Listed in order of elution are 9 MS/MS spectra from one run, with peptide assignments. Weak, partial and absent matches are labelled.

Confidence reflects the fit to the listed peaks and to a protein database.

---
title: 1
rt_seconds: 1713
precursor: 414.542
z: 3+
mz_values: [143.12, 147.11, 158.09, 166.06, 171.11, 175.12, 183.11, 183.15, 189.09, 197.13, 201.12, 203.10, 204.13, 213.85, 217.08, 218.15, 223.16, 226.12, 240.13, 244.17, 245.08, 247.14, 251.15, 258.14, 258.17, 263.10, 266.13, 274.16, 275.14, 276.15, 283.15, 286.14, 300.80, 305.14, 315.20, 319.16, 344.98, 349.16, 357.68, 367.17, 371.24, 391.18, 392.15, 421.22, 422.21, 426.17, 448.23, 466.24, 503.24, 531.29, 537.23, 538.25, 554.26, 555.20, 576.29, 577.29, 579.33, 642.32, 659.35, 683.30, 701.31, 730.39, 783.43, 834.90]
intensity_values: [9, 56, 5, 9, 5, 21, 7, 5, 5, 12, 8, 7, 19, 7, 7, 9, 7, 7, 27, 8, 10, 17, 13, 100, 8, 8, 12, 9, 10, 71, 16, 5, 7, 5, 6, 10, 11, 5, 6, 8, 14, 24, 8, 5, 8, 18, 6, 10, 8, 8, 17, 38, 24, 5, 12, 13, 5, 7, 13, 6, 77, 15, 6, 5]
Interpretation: HQTVLENTN[Deamidated]GK
Confidence in the match: 75%
Marked peaks: 147.11 is y1, 204.13 is y2, 266.13 is b2, 319.16 is y3, 349.16 is b3-H2O, 367.17 is b3, 448.23 is b4-H2O, 466.24 is b4, 579.33 is b5

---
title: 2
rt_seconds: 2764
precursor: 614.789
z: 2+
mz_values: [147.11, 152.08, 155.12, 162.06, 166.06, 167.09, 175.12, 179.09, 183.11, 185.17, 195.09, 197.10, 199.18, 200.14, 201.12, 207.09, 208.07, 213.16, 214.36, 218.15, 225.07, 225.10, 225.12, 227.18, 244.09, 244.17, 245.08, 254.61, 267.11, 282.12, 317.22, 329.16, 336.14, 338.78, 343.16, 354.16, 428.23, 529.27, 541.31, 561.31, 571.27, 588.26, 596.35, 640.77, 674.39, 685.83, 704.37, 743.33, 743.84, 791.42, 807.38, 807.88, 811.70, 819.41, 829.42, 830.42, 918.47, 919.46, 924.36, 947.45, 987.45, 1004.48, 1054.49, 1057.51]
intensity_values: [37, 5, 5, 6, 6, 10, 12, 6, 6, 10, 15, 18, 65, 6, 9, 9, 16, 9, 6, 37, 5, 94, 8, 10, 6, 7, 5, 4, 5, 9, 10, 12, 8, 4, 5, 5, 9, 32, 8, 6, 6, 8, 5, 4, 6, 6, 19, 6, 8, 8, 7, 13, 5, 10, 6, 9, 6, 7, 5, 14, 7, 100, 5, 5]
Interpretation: SHGQDYLVGN[Ammonia-loss]R
Confidence in the match: 70%
Marked peaks: 175.12 is y1, 197.10 is a2, 207.09 is b2-H2O, 225.10 is b2, 282.12 is b3, 329.16 is y3, 428.23 is y4, 541.31 is y5, 571.27 is y10++, 704.37 is y6, 819.41 is y7, 947.45 is y8, 987.45 is y9-NH3, 1004.48 is y9

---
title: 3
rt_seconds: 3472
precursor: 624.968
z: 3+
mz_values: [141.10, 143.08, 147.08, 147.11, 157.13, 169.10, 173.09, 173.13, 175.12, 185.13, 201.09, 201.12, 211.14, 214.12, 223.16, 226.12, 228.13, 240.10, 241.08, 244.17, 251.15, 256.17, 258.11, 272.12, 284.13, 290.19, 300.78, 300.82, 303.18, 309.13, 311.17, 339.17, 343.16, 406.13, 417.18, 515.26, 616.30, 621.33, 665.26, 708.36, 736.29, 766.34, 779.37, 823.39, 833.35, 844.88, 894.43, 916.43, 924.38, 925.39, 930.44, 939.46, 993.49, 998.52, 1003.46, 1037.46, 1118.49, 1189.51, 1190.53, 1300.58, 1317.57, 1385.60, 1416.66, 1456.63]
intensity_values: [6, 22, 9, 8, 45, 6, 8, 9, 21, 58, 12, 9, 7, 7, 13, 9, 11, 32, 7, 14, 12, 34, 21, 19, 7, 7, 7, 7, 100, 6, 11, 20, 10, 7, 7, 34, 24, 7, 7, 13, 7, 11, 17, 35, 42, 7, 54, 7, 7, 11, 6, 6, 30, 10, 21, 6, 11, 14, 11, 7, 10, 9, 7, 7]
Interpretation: IAAAEVQADSHYTPDQR with an M+1 precursor
Confidence in the match: 98%
Marked peaks: 157.13 is a2, 175.12 is y1, 185.13 is b2, 214.12 is internal-AAA, 256.17 is b3, 272.12 is internal-AAE, 303.18 is y2, 343.16 is internal-AAAE, 515.26 is y4, 616.30 is y5, 779.37 is y6, 916.43 is y7, 1003.46 is y8, 1118.49 is y9, 1189.51 is y10, 1317.57 is y11, 1416.66 is y12

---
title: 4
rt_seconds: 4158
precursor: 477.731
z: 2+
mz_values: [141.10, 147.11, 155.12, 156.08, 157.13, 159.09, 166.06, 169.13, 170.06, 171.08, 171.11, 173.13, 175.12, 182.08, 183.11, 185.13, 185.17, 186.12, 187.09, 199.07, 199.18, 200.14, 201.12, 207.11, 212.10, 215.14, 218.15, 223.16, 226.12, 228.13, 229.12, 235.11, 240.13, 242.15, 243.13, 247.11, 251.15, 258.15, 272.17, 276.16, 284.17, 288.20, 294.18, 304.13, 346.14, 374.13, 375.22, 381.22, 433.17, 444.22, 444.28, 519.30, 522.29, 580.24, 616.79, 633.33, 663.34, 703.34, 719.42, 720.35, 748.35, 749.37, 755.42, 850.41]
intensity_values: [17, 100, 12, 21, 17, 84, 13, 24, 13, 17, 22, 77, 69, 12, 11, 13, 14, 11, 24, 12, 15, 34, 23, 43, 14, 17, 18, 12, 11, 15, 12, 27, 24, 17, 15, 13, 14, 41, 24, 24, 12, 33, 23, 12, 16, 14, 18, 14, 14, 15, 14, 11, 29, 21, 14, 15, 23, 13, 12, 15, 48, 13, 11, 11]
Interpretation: SFSE[Dehydrated]FVEK
Confidence in the match: 70%
Other contenders: SFS[Dehydrated]EFVEK [20%]
Marked peaks, assuming the first: 147.11 is y1, 207.11 is a2, 235.11 is b2, 258.15 is y2-H2O, 276.16 is y2, 304.13 is b3-H2O, 346.14 is internal-FSE[Dehydrated], 375.22 is y3, 433.17 is b4, 522.29 is y4, 580.24 is b5, 633.33 is y5, 703.34 is y6-NH3, 720.35 is y6, 850.41 is y7-NH3

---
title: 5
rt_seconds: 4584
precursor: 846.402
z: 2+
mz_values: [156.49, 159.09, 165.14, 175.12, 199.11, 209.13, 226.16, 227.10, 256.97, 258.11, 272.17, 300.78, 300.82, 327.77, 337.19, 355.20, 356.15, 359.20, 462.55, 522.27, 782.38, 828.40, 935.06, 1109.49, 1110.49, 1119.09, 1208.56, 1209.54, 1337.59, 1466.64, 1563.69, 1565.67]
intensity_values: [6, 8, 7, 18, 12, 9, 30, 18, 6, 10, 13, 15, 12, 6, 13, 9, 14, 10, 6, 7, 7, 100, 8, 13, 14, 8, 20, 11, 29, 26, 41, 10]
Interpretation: KPEEVD[Dehydrated]DEVFYSPR
Confidence in the match: 35%
Other contenders: KPEEVDD[Dehydrated]EVFYSPR [35%]; KPEEVDDE[Dehydrated]VFYSPR [10%]
Marked peaks, assuming the first: 175.12 is y1, 199.11 is internal-PE-CO, 209.13 is b2-NH3, 226.16 is b2, 227.10 is internal-PE, 272.17 is y2, 337.19 is b3-H2O, 355.20 is b3, 356.15 is internal-PEE, 359.20 is y3, 522.27 is y4, 1109.49 is y9, 1110.49 is y9 isotope, 1208.56 is y10, 1337.59 is y11, 1466.64 is y12, 1563.69 is y13

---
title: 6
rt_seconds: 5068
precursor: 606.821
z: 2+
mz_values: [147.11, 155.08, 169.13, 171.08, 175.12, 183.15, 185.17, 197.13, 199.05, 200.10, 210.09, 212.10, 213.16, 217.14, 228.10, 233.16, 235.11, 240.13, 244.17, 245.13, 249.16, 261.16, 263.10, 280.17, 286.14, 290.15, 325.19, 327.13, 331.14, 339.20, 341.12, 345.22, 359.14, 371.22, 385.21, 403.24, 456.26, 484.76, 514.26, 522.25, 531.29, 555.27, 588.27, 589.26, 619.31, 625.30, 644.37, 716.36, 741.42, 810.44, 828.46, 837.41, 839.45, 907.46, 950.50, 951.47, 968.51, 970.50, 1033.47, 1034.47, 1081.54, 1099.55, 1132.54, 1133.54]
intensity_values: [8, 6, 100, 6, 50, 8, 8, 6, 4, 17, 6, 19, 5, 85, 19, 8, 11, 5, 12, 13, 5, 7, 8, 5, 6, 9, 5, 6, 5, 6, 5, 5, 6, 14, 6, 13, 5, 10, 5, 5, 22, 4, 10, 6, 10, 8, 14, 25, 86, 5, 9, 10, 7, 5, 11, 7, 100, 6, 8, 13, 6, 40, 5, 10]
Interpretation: IMGT[Dehydrated]SPLQIDR
Confidence in the match: 75%
Other contenders: IMGTS[Dehydrated]PLQIDR [15%]
Marked peaks, assuming the first: 171.08 is internal-T[Dehydrated]S, 175.12 is y1, 210.09 is internal-GT[Dehydrated]S-H2O, 217.14 is a2, 228.10 is internal-GT[Dehydrated]S, 245.13 is b2, 290.15 is y2, 339.20 is internal-PLQ, 359.14 is internal-MGT[Dehydrated]S, 371.22 is y6++, 456.26 is y8++, 484.76 is y9++, 514.26 is y4-NH3, 531.29 is y4, 644.37 is y5, 741.42 is y6, 810.44 is y7-H2O, 828.46 is y7, 950.50 is y9-H2O, 968.51 is y9, 1081.54 is y10-H2O, 1099.55 is y10

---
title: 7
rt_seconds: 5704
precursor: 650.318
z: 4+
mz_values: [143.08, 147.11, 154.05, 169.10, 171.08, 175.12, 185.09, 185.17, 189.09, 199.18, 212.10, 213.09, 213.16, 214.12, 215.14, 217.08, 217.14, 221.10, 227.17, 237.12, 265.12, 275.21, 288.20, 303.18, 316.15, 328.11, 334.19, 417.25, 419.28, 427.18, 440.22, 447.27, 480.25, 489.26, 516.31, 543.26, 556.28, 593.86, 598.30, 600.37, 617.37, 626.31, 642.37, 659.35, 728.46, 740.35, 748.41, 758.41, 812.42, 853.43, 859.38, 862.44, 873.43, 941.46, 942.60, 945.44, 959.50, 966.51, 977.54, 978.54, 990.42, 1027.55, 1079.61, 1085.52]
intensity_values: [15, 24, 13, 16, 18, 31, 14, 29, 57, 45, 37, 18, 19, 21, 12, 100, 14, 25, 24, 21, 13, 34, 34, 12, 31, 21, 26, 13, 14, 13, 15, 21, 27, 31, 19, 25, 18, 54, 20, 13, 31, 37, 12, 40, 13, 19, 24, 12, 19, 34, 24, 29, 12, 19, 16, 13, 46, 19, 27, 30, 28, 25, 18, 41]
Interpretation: SEVLESLNKDAVNEEESVHWQR
Confidence in the match: 90%
Marked peaks: 175.12 is y1, 189.09 is a2, 217.08 is b2, 303.18 is y2, 316.15 is b3, 489.26 is y3, 626.31 is y4, 812.42 is y6, 941.46 is y7, 1085.52 is y18++

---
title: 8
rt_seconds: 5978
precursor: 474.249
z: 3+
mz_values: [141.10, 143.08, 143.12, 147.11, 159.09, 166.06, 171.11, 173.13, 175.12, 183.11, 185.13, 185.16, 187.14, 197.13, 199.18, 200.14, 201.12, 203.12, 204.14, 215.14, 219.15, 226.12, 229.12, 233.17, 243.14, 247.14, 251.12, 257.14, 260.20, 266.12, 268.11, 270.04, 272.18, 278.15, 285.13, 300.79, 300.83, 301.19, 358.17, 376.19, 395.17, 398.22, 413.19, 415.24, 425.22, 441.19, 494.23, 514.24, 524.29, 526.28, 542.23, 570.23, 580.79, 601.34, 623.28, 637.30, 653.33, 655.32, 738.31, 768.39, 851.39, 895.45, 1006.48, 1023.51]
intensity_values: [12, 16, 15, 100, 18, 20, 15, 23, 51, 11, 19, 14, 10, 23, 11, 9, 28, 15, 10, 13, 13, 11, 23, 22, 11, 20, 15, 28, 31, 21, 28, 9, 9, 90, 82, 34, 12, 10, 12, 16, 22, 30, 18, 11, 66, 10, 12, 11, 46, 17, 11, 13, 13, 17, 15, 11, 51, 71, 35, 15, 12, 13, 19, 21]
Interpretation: IFHQQ[Deamidated]LEVFMK
Confidence in the match: 98%
Marked peaks: 147.11 is y1, 201.12 is internal-EV-CO, 215.14 is internal-Q[Deamidated]L-CO, 219.15 is internal-VF-CO, 229.12 is internal-EV, 233.17 is a2, 243.14 is internal-Q[Deamidated]L, 247.14 is internal-VF, 257.14 is internal-FH-CO, 266.12 is internal-HQ, 278.15 is y2, 285.13 is internal-FH, 376.19 is b6-NH3++, 395.17 is internal-HQQ[Deamidated], 398.22 is b3, 413.19 is internal-FHQ, 425.22 is y3, 524.29 is y4, 526.28 is b4, 542.23 is internal-FHQQ[Deamidated], 580.79 is y9++, 653.33 is y5, 655.32 is b5, 895.45 is y7, 1006.48 is y8-NH3, 1023.51 is y8

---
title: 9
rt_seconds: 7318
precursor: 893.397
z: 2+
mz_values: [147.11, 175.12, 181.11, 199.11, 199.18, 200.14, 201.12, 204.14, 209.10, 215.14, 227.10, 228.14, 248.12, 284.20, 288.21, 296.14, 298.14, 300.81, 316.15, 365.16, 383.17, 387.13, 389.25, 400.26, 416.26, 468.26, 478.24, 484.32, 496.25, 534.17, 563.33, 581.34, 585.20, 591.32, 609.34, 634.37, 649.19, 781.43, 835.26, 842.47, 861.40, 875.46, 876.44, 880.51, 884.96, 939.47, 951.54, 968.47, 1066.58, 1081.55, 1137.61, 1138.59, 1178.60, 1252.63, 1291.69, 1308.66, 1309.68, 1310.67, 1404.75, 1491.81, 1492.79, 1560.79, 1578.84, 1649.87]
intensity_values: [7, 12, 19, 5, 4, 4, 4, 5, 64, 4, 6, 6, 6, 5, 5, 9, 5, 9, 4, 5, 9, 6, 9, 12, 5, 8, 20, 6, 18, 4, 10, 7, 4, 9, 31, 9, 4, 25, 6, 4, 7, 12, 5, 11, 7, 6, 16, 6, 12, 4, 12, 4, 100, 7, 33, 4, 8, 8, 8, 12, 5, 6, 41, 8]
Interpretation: C[Pyro-carbamidomethyl]KDM[Oxidation]DADAVFAFQLR
Confidence in the match: 70%
Marked peaks: 175.12 is y1, 288.21 is y2, 387.13 is b3, 416.26 is y3, 534.17 is b4, 563.33 is y4, 585.20 is b5-CH4SO, 634.37 is y5, 649.19 is b5, 781.43 is y6, 835.26 is b7, 861.40 is parent-CH4SO++, 880.51 is y7, 951.54 is y8, 1066.58 is y9, 1137.61 is y10, 1252.63 is y11

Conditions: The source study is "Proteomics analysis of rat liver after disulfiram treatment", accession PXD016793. This sample is of Rattus norvegicus origin. Experimental condition: strain: Sprague-Dawley; material: liver; treatment: disulfiram; dose: 100 mg/kg body weight; medium: standard diet; time: 12 weeks. The protein sample was treated with trypsin for digestion. These are HCD spectra acquired on Q Exactive.